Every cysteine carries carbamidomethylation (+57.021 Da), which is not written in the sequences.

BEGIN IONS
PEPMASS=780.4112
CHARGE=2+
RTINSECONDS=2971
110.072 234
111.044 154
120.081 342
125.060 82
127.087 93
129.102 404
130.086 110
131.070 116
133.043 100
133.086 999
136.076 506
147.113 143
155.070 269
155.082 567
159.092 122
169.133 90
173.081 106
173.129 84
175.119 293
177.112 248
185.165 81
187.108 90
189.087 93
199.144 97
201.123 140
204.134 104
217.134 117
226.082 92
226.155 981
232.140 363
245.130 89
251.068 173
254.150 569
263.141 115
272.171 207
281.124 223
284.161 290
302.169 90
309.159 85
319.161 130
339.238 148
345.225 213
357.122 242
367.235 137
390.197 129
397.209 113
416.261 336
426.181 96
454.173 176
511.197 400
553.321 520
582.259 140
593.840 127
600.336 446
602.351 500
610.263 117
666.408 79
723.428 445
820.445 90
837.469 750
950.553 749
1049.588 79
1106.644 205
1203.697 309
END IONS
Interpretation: [-17.0265]-QNMPGVINGIHALGR
How sure: 0.99
PTMs: cyclisation to pyroglutamate on the N-terminus | Theoretical neutral mass: 1558.8038 Da | Error: +2.6 ppm | Backbone bonds with an ion: 13 of 14 | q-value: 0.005 | Observed mass: 1558.808 Da | Order not fixed by the main ion series: Q1-N2
Annotation:
837.47 → y_8
950.55 → y_9
254.15 → int(PGV)
553.32 → y_5
602.35 → y_12²⁺
723.43 → y_7
511.20 → b_5
232.14 → y_2
416.26 → y_4
1203.70 → y_12
175.12 → y_1
357.12 → b_3
110.07 → H immonium
345.23 → y_3
1106.64 → y_11
454.17 → b_4
367.24 → int(PGVI)
593.84 → y_12-NH3²⁺
610.26 → b_6
426.18 → a_4
226.08 → b_2
820.45 → y_8-NH3
666.41 → y_6

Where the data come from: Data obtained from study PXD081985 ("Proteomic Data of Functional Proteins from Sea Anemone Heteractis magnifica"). Conditions of this sample: organism: Heteractis magnifica; material: tentacle tissue. Protease for the digest: trypsin. MS/MS on Q Exactive, fragmentation by HCD.